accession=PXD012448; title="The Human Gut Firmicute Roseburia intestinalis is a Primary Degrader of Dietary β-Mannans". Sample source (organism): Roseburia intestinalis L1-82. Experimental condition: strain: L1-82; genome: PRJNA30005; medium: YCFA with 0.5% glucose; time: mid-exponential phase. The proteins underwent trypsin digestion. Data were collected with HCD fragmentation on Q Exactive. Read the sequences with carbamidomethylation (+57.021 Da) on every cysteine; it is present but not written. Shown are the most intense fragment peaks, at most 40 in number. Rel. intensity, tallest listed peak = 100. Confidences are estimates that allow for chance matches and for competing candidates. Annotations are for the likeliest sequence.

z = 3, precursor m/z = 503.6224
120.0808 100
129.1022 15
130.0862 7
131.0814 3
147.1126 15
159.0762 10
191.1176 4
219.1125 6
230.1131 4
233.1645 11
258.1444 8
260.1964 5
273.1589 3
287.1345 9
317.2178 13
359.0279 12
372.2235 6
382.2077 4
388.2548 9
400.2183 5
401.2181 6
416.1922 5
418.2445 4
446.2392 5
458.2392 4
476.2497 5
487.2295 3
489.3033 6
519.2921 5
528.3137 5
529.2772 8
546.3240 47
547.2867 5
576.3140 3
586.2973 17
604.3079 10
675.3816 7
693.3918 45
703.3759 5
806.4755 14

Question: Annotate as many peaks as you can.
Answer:
- y1, 147.1126
- y2, 260.1964
- y3, 317.2178
- y4, 388.2548
- y5, 489.3033
- y6, 546.3240
- y7, 693.3918
- y8, 806.4755
- b2, 159.0762
- b3, 258.1444
- b5, 476.2497
- b6, 547.2867
- b7, 604.3079
- b8, 703.3759
- y1-18, 129.1022
- y1-17, 130.0862
- y6-18, 528.3137
- y7-18, 675.3816
- b5-18, 458.2392
- b6-18, 529.2772
- b7-18, 586.2973
- a2, 131.0814
- a6, 519.2921
- a7, 576.3140
- internal-FA-28, 191.1176
- internal-FA, 219.1125
- internal-GTA, 230.1131
- internal-GTAG, 287.1345
- F immonium, 120.0808

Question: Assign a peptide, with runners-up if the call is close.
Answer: TGVFAAGVLFGTAGIK, 99%

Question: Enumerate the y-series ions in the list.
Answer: y1, y2, y3, y4, y5, y6, y7 and y8.

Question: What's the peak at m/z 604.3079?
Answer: m/z 604.3079 corresponds to b7, i.e. the first 7 residues (TGVFAAG), charge 1+.

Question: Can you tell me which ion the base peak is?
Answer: Identity of m/z 120.0808: F immonium - the immonium ion of phenylalanine.